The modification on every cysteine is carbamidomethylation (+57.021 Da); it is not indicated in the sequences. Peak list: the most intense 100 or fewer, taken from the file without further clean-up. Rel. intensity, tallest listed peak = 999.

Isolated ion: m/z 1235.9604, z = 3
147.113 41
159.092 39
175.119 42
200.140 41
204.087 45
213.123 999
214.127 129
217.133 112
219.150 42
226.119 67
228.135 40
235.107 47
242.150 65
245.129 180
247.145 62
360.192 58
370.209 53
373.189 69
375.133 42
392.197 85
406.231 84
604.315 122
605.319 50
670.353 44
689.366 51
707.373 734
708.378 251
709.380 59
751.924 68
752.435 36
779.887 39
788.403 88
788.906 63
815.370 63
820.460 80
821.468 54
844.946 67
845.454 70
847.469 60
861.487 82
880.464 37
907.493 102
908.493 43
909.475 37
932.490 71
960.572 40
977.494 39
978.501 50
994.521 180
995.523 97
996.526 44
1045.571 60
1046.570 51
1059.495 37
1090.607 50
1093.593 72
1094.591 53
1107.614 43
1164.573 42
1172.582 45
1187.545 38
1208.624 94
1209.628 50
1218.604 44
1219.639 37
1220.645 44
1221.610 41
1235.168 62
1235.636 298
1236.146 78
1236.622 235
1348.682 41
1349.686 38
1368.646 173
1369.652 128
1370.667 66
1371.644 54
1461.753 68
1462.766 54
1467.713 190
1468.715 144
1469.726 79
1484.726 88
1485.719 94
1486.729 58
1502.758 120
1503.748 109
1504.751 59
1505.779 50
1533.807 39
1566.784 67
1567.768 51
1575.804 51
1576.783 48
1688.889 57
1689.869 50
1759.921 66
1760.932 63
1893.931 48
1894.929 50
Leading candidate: LDQELPHVLSSELN(deam)LAGSSFVVCDVSSLPGFSTAK as its M+1 isotope
Assignment confidence: 90%
Mods: deamidation on N14
Chemical formula: C163H258N40O56S
Share of listed intensity explained: 44%
Cleavages seen: 19 of 34
Neutral mass: 3704.859 Da (M+1 peak)
Stretches of unproven order: L1-V8, A16-G17, S18-F20, P29-F31, S32-A34
Fragment ions: 147.113 y1; 200.140 y2-H2O; 242.150 LAG internal; 375.133 VCD internal; 406.231 y4; 689.366 y7-H2O; 707.373 y7; 708.378 y7 M+1; 709.380 y7 M+2; 779.887 b14-H2O++; 820.460 y8; 821.468 y8 M+1; 907.493 y9; 908.493 y9 M+1; 909.475 b17++; 932.490 b8; 977.494 y10-NH3; 978.501 y10-NH3 M+1; 994.521 y10; 995.523 y10 M+1; 996.526 y10 M+2; 1045.571 b9; 1046.570 b9 M+1; 1093.593 y11; 1094.591 y11 M+1; 1208.624 y12; 1209.628 y12 M+1; 1219.639 b11; 1220.645 b11 M+1; 1348.682 b12; 1349.686 b12 M+1; 1368.646 y13; 1369.652 y13 M+1; 1370.667 y13 M+2; 1461.753 b13; 1462.766 b13 M+1; 1467.713 y14; 1468.715 y14 M+1; 1469.726 y14 M+2; 1566.784 y15; 1567.768 b30-H2O++; 1576.783 b14; 1689.869 b15

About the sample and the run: Organism: Arabidopsis thaliana. The study follows total protein levels in Arabidopsis seeds at five physiological stages of germination: dry seed and 6, 26, 48 and 72 hours after imbibition, each in three biological replicates. The proteome was compared with total and polysome-associated mRNA from the same extracts to test whether changes in polysome association precede changes in protein abundance. Recorded for this sample: strain: Columbia-0; material: germinating seeds; genotype: wild type; extract: total protein, chloroform/methanol precipitation, tryptic digest. Protein cleavage by trypsin. The measurements used Q Exactive HF as the mass spectrometer and HCD for fragmentation.